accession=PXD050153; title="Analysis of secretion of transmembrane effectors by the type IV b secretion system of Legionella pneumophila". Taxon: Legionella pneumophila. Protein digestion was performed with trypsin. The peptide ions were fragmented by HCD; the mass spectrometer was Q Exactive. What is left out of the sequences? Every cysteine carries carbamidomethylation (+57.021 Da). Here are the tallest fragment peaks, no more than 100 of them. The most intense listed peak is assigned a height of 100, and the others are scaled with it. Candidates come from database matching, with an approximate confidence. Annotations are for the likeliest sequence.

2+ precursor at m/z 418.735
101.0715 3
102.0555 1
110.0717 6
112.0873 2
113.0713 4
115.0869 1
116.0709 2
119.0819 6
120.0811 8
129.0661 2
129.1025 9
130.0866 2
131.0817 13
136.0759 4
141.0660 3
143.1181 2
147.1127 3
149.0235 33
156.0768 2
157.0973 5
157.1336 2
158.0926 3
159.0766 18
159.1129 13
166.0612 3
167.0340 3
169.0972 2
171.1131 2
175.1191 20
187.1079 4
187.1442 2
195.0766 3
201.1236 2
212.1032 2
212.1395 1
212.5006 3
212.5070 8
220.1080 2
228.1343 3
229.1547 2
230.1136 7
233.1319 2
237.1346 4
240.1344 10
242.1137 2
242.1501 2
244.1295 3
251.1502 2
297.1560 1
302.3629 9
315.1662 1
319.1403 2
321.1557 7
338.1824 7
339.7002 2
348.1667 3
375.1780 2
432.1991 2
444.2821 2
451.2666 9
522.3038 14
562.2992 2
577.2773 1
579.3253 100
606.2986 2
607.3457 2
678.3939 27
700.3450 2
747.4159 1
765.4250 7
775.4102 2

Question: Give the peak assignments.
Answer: 175.1191 y(1); 338.1824 y(2); 451.2666 y(3); 522.3038 y(4); 579.3253 y(5); 678.3939 y(6); 339.7002 y(6)(2+); 765.4250 y(7); 159.0766 b(2); 315.1662 b(4); 158.0926 y(1)-NH3; 321.1557 y(2)-NH3; 562.2992 y(5)-NH3; 747.4159 y(7)-H2O; 141.0660 b(2)-H2O; 240.1344 b(3)-H2O; 297.1560 b(4)-H2O; 131.0817 a(2); 101.0715 GA-CO internal; 129.0661 GA internal; 129.1025 VG-CO internal; 157.0973 VG internal; 159.1129 SV-CO internal; 169.0972 SV-H2O internal; 187.1079 SV internal; 228.1343 VGA internal; 242.1501 GAI internal; 244.1295 SVG internal; 112.0873 imm(R-NH3); 136.0759 imm(Y)

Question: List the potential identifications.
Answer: ASVGAIYR
Estimated confidence: 0.99

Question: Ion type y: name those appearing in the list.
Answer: y1, y2, y3, y4, y5, y6 and y7.